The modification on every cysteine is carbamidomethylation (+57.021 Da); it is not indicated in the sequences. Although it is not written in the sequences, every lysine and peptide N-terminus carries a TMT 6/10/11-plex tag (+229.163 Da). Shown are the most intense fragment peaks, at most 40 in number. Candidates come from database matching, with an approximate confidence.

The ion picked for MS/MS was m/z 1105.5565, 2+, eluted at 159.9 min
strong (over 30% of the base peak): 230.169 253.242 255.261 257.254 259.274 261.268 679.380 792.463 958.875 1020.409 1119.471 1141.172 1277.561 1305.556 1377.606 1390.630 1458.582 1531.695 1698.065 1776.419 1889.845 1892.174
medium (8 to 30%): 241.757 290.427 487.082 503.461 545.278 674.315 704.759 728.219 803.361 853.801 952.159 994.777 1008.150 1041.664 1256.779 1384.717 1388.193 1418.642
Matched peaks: 679.380 is y4 | 792.463 is y5 +L | 545.278 is b3 +AED | 674.315 is b4 +E | 803.361 is b5 +E | 1020.409 is b7 +GC | 1119.471 is b8 +V | 1305.556 is b9 +W | 1418.642 is b10 +L | 1277.561 is a9 | 230.169 is intact tag
Putative IDs: {"AEDEEGCVWLLSESK": "99%"}
Molecular formula: C90[13C]8H154N20[15N]2O33S | Calculated monoisotopic mass: 2209.0978 Da | Error: +0.3 ppm | Intensity explained: 24% | Cleavages seen: 8 of 14 | Protein match: Uncharacterized protein (AM593_04984, A0A3R5Q1G5) | Protein positions: 101-115 | Taxon: Mytilus galloprovincialis | Neutral mass: 2209.098 Da

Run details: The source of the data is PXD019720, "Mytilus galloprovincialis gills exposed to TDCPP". Sample species: Mytilus galloprovincialis. Experimental condition: run type: fraction series; material: gills; mixed conditions: control, solvent control (acetone) and TDCPP 10 µg/L at 7 and 28 days; extract: high pH reversed-phase peptide fraction; fraction: fraction 3. Cleavage enzyme: trypsin. Instrument of acquisition: LTQ Orbitrap Elite.